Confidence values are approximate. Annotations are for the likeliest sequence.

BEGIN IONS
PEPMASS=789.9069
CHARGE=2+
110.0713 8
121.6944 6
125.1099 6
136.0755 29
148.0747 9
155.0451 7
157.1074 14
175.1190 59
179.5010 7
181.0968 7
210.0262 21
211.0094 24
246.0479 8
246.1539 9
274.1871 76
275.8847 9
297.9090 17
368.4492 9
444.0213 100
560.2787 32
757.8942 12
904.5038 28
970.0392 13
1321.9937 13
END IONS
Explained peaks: {"y1+": 175.1190, "y2+": 274.1871, "y1-H2O+": 157.1074, "Imm-Y": 136.0755}
Best candidate: RVGGATYQVPM(ox)EVR (0.60)
Precursor neutral mass: 1577.799 Da

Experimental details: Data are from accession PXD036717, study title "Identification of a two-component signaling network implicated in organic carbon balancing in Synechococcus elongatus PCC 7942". Sample organism: Synechococcus elongatus PCC 7942 = FACHB-805. The sample: strain: PCC 7942; material: cells; genotype: sucrose export strain (CscB-SPS); extract: streptavidin-enriched biotinylated proteins; comparison: ManS-APEX2 bait versus parent strain without fusion. Protease used: trypsin. The mass spectrometer used for acquisition was Q Exactive. Fragments with a clear isotope pattern were recalculated as singly charged ions.